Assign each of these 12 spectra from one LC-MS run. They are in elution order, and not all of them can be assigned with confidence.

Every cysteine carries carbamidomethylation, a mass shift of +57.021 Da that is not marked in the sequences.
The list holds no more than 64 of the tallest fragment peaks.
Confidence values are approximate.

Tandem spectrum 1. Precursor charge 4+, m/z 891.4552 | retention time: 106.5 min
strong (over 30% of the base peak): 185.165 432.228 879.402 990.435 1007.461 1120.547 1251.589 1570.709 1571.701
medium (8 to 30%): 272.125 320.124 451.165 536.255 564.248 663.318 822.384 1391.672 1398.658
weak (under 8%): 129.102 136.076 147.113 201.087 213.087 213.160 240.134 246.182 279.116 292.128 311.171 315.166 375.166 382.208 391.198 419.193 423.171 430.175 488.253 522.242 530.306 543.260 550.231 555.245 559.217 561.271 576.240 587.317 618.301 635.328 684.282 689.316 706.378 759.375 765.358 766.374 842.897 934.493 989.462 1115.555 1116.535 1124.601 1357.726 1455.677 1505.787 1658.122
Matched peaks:
129.102 y1-H2O
147.113 y1
201.087 b2
246.182 y2
272.125 b3
587.317 y5-H2O
706.378 y6
934.493 y8
1391.672 y13
Matches:
1. AEAAPAAAAPAAATGVKDVNVPDIGGDEVEVTEVMVK | 0.60
2. something unlisted | 0.40

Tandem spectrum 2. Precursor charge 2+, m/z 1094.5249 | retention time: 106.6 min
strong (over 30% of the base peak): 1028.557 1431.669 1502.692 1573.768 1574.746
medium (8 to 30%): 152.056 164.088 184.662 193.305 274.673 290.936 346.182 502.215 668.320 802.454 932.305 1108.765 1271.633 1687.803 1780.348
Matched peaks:
346.182 y4
502.215 b5
668.320 b7-H2O
802.454 y8
1028.557 y10
1271.633 y13
1431.669 y14
1502.692 y15
1573.768 y16
Matches:
1. SVDEAIAACGDAPEIMVIGGGR | 0.90
Mass error: +2.4 ppm
Bonds covered: 8 of 21

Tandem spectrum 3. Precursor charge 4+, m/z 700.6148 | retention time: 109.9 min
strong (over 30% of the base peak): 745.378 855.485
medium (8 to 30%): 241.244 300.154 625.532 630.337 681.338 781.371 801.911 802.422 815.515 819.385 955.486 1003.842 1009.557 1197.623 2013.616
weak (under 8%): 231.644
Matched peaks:
300.154 internal GLE
630.337 y5
745.378 y13++
801.911 y14++
855.485 y7
955.486 b9
1197.623 b11
Matches:
1. GEEVDRIVGLEIGADDYIPKPFNPR | 0.90
Mass error: +2.2 ppm
Bonds covered: 5 of 24

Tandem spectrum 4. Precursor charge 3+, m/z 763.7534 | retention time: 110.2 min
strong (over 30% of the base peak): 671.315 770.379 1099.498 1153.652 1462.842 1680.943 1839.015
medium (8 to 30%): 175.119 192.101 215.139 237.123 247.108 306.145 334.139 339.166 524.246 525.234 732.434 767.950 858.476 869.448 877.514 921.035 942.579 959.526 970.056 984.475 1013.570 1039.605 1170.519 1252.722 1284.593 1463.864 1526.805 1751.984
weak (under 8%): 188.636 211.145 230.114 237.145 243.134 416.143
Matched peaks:
237.123 a2
247.108 b2-H2O
306.145 internal SAF
334.139 b3-H2O
1039.605 y9
1153.652 y10
1252.722 y11
1462.842 y13
1680.943 y15
1751.984 y16
1839.015 y17
Matches:
1. YTSVSAFAPIVNPSRVPWGIK | 0.90
Mass error: +2.9 ppm
Bonds covered: 7 of 20

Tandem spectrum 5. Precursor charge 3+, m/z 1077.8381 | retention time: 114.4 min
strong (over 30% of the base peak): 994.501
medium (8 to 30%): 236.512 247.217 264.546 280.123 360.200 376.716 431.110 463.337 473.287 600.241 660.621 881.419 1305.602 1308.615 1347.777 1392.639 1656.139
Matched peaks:
360.200 y3
473.287 y4
600.241 b5
881.419 b8
994.501 b9
1305.602 y11
1392.639 y12
Matches:
1. HADEFPLAIWQTGSGTQSNMNMNEVLANR | 0.90
Mass error: +1.6 ppm
Bonds covered: 7 of 28

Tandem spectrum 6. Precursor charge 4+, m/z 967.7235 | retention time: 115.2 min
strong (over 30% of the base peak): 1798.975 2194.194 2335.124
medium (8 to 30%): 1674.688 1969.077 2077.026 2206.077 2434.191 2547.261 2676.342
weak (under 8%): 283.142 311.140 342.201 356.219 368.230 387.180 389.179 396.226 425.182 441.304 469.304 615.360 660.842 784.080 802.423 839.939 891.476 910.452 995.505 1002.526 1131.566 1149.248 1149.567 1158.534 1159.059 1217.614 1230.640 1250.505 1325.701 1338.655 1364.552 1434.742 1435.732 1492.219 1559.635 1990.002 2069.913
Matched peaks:
283.142 a2
311.140 b2
396.226 internal PQGI
425.182 b3
615.360 y11++
891.476 y16-NH3++
1674.688 b16
1798.975 y16
1969.077 y18
2069.913 b20
2194.194 y20
Matches:
1. YFNPVGAHPSGDMGEDPQGIPNNLMPYIAQVAVGRR | 0.60
2. something unlisted | 0.40
Likely interfering peptide: LIELVEESGISELEISEGEESVRISR, charge 3, m/z 968.17; its peaks: b3 356.219, b4 469.304, y18 1990.002, y20 2206.077, y21 2335.124, y22 2434.191

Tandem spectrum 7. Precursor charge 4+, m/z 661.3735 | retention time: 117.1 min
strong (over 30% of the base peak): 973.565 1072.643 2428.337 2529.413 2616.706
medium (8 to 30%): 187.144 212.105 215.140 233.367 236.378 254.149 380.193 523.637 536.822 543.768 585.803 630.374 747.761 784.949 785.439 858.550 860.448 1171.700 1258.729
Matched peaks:
187.144 a2
212.105 internal PN
215.140 b2
254.149 b3-H2O
523.637 y14+++
536.822 y9++
784.949 y14++
858.550 y7
973.565 y8
1072.643 y9
1171.700 y10
1258.729 y11
2428.337 y22
2529.413 y23
Matches:
1. LTGMAFRVPTPNVSVVDLTVRLEK | 0.90
Mass error: +0.9 ppm
Bonds covered: 8 of 23

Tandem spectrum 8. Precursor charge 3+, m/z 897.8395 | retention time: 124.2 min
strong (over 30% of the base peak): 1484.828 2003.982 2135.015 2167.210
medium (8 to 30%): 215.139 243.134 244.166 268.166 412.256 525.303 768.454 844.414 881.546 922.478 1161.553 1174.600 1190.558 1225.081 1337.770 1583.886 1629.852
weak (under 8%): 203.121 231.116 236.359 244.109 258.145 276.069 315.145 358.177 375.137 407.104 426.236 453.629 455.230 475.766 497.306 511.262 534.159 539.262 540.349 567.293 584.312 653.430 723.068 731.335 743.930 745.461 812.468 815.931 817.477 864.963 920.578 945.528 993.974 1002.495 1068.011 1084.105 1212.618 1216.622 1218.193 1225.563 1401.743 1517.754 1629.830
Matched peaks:
244.166 y2
258.145 b3
268.166 internal PGI
412.256 y4
497.306 a6
525.303 b6
540.349 y5
653.430 y6
881.546 y8
1084.105 y20++
1337.770 y12
1484.828 y13
2167.210 y20
Matches:
1. TGVPGIPANSTLVFDVELLDIKPAPK | 0.90
Mass error: +2.7 ppm
Bonds covered: 9 of 25
Likely interfering peptide: ELAGWMCDVLDNINDEATIERVK, charge 3, m/z 897.76; its peaks: b2 243.134, y6 745.461, y10 1174.600, y12 1401.743, y14 1629.852, y17 2003.982, y18 2135.015

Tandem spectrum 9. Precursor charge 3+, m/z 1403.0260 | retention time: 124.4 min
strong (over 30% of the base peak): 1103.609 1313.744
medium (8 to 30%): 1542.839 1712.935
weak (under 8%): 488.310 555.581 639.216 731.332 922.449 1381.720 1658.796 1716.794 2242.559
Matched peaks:
488.310 y4
922.449 b9
1103.609 y10
1313.744 y12
1542.839 y15
1658.796 b15
1712.935 y17
Matches:
1. SGTLTYEAVKQTTDYGFGQSTCVGIGGDPIPGSNFIDILK | 0.60
2. something unlisted | 0.40

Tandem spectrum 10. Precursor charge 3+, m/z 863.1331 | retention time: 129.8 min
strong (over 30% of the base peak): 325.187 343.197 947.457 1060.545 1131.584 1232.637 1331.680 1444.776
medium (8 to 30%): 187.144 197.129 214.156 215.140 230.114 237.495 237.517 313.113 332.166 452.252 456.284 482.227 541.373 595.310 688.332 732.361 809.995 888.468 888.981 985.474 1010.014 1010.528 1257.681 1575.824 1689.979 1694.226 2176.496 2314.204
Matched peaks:
187.144 a2
197.129 b2-H2O
215.140 b2
230.114 internal TQ
325.187 b3-H2O
332.166 internal SLM
343.197 b3
456.284 b4
482.227 y4
595.310 y5
732.361 y6
888.468 y16++
947.457 y8
1010.014 y18++
1060.545 y9
1131.584 y10
1232.637 y11
1331.680 y12
1444.776 y13
1575.824 y14
Matches:
1. ITQLLNESLMLVTALNTHIGYDK | 0.99
Mass error: +1.8 ppm
Bonds covered: 15 of 22

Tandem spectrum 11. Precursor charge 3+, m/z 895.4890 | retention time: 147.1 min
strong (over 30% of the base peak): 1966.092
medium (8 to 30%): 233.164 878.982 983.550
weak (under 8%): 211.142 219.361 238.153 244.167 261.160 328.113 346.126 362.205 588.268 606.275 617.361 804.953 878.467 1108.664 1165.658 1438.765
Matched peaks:
211.142 internal IP
233.164 a2
261.160 b2
328.113 internal ETD-H2O
346.126 internal ETD
362.205 y4
588.268 b5-H2O
606.275 b5
617.361 y7
804.953 y16++
878.467 y17++
983.550 y19++
1108.664 y11
1165.658 y12
1438.765 y14
1966.092 y19
Matches:
1. FLETDIPLFGICLGHQLLALASGAK | 0.90
Mass error: +1.6 ppm
Bonds covered: 10 of 24

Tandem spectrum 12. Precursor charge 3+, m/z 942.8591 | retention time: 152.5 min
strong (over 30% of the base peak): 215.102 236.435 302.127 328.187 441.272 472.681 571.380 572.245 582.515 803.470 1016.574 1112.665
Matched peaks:
215.102 b2
328.187 b3
441.272 b4
571.380 y5
803.470 y7
1016.574 y10
Matches:
1. DVLLLDVTPLSLGIETMGGVMTPLITK | 0.60
2. something unlisted | 0.40

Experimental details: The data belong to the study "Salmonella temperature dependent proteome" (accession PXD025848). Sample origin: Salmonella enterica subsp. enterica serovar Typhimurium str. 14028S. Conditions of this sample: strain: 14028s (NCTC 12023); genotype: wild type; material: whole cell lysate; treatment: growth temperature 20 °C; medium: LB medium. Digestion enzyme: trypsin. The mass spectrometer was Q Exactive.